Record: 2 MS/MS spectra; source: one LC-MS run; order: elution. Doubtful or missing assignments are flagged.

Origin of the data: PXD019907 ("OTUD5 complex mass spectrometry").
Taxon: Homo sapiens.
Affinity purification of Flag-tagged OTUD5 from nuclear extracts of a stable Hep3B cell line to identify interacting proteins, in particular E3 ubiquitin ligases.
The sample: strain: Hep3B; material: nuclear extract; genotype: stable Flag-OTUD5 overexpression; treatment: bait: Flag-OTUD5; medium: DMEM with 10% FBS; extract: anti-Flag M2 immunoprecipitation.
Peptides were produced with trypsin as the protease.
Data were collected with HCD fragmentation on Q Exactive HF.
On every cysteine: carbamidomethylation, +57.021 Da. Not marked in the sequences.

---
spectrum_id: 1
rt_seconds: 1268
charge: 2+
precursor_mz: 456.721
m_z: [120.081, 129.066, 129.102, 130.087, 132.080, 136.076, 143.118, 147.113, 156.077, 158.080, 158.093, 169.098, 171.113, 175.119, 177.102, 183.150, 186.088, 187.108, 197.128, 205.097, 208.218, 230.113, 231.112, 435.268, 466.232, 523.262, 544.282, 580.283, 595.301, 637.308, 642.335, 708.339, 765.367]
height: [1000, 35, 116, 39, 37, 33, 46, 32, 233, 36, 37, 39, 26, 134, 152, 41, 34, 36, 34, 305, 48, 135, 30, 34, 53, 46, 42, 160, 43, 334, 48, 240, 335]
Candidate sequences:
- KM[Oxidation]NGYQR (0.75)
Neutral mass: 911.427 Da
Annotation:
637.308	y5+
175.119	y1+
466.232	y3+
523.262	y4+
158.093	y1-NH3+
136.076	imm. Y

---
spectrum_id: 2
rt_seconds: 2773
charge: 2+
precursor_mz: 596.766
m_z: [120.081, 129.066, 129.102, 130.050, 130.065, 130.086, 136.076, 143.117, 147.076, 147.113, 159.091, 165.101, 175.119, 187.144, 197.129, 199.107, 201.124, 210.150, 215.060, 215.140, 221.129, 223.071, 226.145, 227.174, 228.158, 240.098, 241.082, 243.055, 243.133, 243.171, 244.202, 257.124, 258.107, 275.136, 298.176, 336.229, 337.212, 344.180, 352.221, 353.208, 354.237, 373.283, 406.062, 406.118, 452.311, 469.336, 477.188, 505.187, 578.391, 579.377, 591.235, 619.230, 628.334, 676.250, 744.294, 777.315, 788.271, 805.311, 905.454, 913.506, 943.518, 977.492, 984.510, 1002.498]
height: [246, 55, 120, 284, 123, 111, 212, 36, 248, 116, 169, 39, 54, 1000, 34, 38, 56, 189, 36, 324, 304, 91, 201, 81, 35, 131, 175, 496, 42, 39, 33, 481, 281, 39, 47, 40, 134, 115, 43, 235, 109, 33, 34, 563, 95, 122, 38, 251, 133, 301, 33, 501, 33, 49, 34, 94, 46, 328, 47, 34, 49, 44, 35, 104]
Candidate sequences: unassigned
Neutral mass: 1191.517 Da